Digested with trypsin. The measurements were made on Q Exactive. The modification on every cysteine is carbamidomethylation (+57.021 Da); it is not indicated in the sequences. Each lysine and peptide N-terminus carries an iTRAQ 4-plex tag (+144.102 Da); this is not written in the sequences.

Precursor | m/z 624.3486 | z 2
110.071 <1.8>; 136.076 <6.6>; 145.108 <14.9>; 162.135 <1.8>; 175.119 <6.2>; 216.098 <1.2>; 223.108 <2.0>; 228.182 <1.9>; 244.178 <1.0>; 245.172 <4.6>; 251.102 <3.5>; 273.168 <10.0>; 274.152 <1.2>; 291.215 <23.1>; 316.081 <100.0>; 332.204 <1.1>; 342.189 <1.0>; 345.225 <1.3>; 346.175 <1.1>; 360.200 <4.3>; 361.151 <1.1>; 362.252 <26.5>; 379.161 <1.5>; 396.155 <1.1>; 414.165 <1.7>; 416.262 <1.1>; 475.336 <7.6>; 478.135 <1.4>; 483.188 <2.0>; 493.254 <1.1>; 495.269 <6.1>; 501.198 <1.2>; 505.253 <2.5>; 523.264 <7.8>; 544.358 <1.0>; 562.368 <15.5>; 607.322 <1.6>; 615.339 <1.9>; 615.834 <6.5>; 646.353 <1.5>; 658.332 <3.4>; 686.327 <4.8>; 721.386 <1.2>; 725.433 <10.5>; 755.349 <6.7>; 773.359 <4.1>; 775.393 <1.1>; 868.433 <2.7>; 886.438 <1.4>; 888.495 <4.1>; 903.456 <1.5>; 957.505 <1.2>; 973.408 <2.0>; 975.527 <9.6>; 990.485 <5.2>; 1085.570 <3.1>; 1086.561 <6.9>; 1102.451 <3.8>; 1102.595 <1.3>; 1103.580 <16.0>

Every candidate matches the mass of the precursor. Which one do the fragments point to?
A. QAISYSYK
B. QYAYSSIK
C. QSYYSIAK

Which one? C, QSYYSIAK. b and y ions matched in the spectrum: 3 for A, 3 for B and 13 for C.

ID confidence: confident
What each peak is:
136.08 → Imm-Y
145.11 → intact tag
223.11 → int. SY-CO
245.17 → a1
251.10 → int. SY
273.17 → b1
291.22 → y1
332.20 → a2
342.19 → b2-H2O
345.23 → y2-NH3
360.20 → b2
362.25 → y2
396.16 → int. SYY-H2O
414.17 → int. SYY
475.34 → y3
495.27 → a3
501.20 → int. SYYS
505.25 → b3-H2O
523.26 → b3
544.36 → y4-H2O
562.37 → y4
615.34 → prec-H2O^2
615.83 → prec-NH3^2
658.33 → a4
686.33 → b4
725.43 → y5
755.35 → b5-H2O
773.36 → b5
868.43 → b6-H2O
886.44 → b6
888.50 → y6
975.53 → y7